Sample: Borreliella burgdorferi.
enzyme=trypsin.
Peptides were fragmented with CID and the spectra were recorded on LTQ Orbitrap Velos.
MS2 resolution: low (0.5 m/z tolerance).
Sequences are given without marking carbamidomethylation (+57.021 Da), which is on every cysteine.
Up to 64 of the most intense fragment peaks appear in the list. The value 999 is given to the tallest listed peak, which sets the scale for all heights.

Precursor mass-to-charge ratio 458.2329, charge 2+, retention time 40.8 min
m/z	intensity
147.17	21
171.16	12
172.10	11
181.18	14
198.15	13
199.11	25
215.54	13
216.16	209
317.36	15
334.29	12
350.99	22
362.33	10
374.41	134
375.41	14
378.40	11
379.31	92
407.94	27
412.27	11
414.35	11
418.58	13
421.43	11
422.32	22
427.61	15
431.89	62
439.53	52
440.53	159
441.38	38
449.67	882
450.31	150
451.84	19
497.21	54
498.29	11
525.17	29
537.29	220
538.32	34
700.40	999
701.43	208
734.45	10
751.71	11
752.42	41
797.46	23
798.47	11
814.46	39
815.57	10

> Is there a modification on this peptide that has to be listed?
Negative.

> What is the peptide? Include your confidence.
TNYYGGIK [99%]

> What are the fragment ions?
* 147.17 = y1
* 199.11 = b2-NH3
* 216.16 = b2
* 350.99 = y6++
* 374.41 = y4
* 375.41 = y4 iso1
* 379.31 = b3
* 407.94 = y7++
* 449.67 = p-H2O++
* 525.17 = b4-NH3
* 537.29 = y5
* 538.32 = y5 iso1
* 700.40 = y6
* 701.43 = y6 iso1
* 752.42 = b7-NH3
* 797.46 = y7-NH3
* 798.47 = y7-NH3 iso1
* 814.46 = y7
* 815.57 = y7 iso1

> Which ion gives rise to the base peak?
The ion y6 gives the peak at m/z 700.40; it corresponds to the last 6 residues (YYGGIK), charge 1+.

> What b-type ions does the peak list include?
b2 and b3.

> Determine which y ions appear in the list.
y1, y4, y5, y6 and y7.